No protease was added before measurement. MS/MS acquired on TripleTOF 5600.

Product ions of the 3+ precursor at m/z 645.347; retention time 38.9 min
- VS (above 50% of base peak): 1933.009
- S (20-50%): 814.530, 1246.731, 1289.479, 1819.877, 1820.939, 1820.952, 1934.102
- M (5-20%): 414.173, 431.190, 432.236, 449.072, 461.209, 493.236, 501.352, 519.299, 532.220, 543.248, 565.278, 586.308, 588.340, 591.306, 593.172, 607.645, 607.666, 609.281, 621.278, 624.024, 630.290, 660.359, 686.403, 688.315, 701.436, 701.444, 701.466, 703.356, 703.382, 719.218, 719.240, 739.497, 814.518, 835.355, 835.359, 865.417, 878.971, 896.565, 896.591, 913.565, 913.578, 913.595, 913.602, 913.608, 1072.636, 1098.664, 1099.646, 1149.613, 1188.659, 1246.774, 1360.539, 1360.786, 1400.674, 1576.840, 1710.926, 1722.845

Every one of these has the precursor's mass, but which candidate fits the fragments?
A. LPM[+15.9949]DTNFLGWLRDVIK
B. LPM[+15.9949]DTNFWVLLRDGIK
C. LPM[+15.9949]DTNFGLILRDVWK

Selected: B, LPM[+15.9949]DTNFWVLLRDGIK.

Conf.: 99%
Fragment assignments: 432.236 -> y4; 588.340 -> y5; 607.645 -> y15+++; 688.315 -> b6; 701.436 -> y6; 814.518 -> y7; 835.359 -> b7; 896.565 -> y8-NH3; 913.578 -> y8; 1099.646 -> y9; 1246.731 -> y10; 1360.786 -> y11; 1576.840 -> y13; 1820.939 -> y15